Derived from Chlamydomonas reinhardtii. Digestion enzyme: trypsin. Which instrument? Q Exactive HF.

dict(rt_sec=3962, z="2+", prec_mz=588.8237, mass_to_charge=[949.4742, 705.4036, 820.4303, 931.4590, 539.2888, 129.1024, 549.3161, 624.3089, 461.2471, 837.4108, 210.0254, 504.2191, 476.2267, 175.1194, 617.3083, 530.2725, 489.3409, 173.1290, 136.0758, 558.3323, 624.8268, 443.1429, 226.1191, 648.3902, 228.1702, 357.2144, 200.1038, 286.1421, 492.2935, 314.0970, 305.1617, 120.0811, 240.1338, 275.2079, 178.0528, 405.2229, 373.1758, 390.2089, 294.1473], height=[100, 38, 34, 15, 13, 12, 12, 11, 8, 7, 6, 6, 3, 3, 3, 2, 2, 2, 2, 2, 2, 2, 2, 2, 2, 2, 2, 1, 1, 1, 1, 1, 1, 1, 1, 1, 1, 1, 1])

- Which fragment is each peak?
  175.12: y1 +R; 492.29: y4 +GLF; 549.32: y5 +G; 648.39: y6 +V; 705.40: y7 +G; 820.43: y8 +D; 949.47: y9 +E; 539.29: y10++ +K; 228.17: b2 +VK; 357.21: b3 +E; 305.16: y2-NH3; 931.46: y9-H2O; 120.08: Imm-F

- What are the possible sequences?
  VKEDGVGGLFR
Posterior probability: 0.99